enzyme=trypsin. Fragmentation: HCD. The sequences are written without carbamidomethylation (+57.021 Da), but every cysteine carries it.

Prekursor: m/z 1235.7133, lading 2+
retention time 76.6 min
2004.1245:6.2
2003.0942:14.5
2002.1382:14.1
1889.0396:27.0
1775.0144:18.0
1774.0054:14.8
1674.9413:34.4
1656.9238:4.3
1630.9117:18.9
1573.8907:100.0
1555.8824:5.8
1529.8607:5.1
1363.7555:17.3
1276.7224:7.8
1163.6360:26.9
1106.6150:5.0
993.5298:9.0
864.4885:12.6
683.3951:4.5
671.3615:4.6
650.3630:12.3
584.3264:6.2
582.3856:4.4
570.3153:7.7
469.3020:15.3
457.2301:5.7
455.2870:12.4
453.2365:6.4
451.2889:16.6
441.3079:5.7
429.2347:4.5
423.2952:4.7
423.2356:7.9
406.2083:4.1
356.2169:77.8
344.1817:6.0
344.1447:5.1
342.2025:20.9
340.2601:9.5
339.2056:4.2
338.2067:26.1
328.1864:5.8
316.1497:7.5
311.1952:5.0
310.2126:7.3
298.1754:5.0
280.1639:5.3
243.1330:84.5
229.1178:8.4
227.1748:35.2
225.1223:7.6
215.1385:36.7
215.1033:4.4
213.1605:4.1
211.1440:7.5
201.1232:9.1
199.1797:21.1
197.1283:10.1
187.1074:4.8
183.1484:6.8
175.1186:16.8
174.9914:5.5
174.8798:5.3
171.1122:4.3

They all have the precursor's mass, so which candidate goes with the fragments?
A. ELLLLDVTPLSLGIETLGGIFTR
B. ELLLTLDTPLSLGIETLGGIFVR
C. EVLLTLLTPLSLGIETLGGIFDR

Answer: A
Counting the matched b and y ions gives 18 for A, 5 for B and 4 for C.

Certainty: 0.99
Ion assignments: 171.1122 is int LG, 175.1186 is y1+, 183.1484 is int PL-CO, 187.1074 is int DV-CO, 199.1797 is int LL-CO, 201.1232 is int VT, 211.1440 is int PL, 215.1033 is int DV, 215.1385 is a2+, 225.1223 is b2-H2O+, 227.1748 is int LL, 229.1178 is int LD, 243.1330 is b2+, 280.1639 is int VTP-H2O, 298.1754 is int VTP, 316.1497 is int DVT, 328.1864 is int LDV, 338.2067 is b3-H2O+, 340.2601 is int LLL, 342.2025 is int LLD, 344.1817 is int IET, 356.2169 is b3+, 406.2083 is y3-NH3+, 423.2356 is y3+, 429.2347 is int LDVT, 441.3079 is a4+, 451.2889 is b4-H2O+, 455.2870 is int LLLD, 469.3020 is b4+, 582.3856 is b5+, 650.3630 is y6+, 864.4885 is y8+, 993.5298 is y9+, 1106.6150 is y10+, 1163.6360 is y11+, 1276.7224 is y12+, 1363.7555 is y13+, 1555.8824 is y15-H2O+, 1573.8907 is y15+, 1656.9238 is y16-H2O+, 1674.9413 is y16+, 1774.0054 is y17+, 1775.0144 is y17+ isotope, 1889.0396 is y18+, 2002.1382 is y19+